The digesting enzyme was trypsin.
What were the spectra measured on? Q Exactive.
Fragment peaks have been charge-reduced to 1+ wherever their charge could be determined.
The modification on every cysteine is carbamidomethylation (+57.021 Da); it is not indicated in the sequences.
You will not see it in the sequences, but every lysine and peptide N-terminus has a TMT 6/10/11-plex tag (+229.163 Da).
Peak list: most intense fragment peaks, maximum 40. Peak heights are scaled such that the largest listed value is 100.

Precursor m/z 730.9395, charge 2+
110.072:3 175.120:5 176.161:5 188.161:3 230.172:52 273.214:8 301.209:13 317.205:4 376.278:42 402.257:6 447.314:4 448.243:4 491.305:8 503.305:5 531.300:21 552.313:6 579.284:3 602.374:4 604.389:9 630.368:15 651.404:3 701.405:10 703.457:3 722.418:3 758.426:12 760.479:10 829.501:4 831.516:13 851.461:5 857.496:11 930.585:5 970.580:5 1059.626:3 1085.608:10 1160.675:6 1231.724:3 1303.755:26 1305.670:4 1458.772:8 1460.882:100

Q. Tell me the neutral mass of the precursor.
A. The expression (m/z − 1.00728) × 2 evaluates to 1459.864 Da.

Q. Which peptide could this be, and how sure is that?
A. ATEVAGVIDK (very strong)

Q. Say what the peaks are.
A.
376.278 → y1
491.305 → y2
604.389 → y3
703.457 → y4
760.479 → y5
831.516 → y6
930.585 → y7
1059.626 → y8
1160.675 → y9
301.209 → b1
402.257 → b2
531.300 → b3
630.368 → b4
701.405 → b5
758.426 → b6
857.496 → b7
970.580 → b8
1085.608 → b9
273.214 → a1
503.305 → a3
602.374 → a4
829.501 → a7
1460.882 → prec
230.172 → intact tag